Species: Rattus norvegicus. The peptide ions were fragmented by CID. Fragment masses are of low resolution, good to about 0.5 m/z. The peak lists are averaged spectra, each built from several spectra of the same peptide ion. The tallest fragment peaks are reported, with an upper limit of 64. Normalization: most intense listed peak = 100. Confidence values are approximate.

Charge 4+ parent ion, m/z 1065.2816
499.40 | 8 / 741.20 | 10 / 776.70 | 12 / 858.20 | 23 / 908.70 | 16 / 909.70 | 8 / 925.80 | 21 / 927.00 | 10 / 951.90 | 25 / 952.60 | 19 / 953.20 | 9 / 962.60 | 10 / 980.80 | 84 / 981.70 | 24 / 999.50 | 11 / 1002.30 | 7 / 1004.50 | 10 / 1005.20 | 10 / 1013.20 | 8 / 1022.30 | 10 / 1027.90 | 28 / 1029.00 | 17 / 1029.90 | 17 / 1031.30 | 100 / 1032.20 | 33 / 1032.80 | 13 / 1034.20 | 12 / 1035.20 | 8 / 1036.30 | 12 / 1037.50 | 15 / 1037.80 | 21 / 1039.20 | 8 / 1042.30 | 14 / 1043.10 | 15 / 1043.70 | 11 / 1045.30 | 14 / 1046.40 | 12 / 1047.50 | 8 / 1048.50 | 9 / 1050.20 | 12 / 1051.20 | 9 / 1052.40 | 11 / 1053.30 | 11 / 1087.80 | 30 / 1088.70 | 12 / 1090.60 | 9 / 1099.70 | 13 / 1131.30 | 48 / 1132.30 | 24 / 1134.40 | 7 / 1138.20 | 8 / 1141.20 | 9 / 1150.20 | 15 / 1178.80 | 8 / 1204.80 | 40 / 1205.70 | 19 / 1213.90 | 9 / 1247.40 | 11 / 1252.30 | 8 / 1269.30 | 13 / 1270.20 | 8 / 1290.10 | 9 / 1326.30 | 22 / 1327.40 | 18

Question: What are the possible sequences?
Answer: MFIIDKVDGDIC(cam)SLNEFSITGSTYAPEGEVLKNDKPVR
How sure: 99%

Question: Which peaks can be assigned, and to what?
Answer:
499.40: y_4
858.20: y_15^2
908.70: y_16^2
962.60: b_8
980.80: y_18^2
999.50: b_17^2
1031.30: y_19^2
1043.10: b_18^2
1087.80: y_20^2
1099.70: b_19^2 or y_30^3
1131.30: y_21^2
1134.40: b_10
1141.20: b_20-18^2
1150.20: b_20^2
1178.80: b_21^2
1204.80: y_22^2
1269.30: y_23^2
1326.30: y_24^2

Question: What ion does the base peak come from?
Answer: The peak at m/z 1031.30 is y_19^2: the last 19 residues (TGSTYAPEGEVLKNDKPVR), charge 2+.